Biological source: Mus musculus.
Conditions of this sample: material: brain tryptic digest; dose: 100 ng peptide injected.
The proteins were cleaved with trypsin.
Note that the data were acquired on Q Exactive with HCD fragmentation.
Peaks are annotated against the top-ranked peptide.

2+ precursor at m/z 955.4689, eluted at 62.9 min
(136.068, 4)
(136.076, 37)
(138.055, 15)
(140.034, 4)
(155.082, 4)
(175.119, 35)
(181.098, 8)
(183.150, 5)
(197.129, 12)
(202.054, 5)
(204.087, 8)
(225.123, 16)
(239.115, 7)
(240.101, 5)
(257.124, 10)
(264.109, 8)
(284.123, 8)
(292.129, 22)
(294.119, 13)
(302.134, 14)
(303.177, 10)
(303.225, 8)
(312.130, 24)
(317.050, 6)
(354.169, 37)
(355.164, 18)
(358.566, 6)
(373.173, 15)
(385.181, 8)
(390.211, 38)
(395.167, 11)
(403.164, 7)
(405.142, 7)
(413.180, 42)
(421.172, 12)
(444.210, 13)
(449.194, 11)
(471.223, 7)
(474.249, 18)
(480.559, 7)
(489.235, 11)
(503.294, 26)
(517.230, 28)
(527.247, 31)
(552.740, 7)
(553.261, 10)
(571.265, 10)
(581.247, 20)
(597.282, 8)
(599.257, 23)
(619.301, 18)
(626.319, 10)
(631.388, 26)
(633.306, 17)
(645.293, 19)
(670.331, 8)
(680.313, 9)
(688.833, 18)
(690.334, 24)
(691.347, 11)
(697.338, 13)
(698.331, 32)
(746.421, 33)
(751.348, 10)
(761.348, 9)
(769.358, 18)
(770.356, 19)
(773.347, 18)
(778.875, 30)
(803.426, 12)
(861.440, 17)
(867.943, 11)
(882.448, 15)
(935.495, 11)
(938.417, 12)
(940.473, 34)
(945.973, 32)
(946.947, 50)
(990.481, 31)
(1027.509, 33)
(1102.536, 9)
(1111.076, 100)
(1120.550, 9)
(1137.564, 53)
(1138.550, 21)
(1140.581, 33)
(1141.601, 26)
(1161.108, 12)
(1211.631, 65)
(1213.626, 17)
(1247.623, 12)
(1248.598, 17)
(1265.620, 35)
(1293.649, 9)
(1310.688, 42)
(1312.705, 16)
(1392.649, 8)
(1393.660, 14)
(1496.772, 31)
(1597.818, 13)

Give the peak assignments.
175.12 y1 | 303.18 y2 | 390.21 y3 | 503.29 y4 | 631.39 y5 | 746.42 y6 | 861.44 y7 | 990.48 y8 | 1137.56 y9 | 1265.62 y10 | 633.31 y10^2+ | 1393.66 y11 | 697.34 y11^2+ | 778.88 y12^2+ | 225.12 b2 | 354.17 b3 | 517.23 b4 | 645.29 b5 | 773.35 b6 | 1247.62 y10-H2O | 1248.60 y10-NH3 | 688.83 y11-NH3^2+ | 770.36 y12-NH3^2+ | 197.13 a2 | 489.24 a4 | 946.95 prec-NH3^2+ | 403.16 int. EYQ-H2O | 421.17 int. EYQ | 136.08 Imm-Y

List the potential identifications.
(pyro)-QLEYQQFEDDKLSQR (highly likely)
Apparently also in the isolation window: SSHTWVALSHIAGLC(cam)NR/2 at m/z 954.99, with 312.13 b3 | 413.18 b4 | 449.19 y3 | 599.26 b5 | 619.30 y5 | 690.33 y6 | 698.33 b6 | 769.36 b7 | 803.43 y7 | 882.45 b8 | 940.47 y8 | 1027.51 y9 | 1211.63 y11 | 1496.77 y13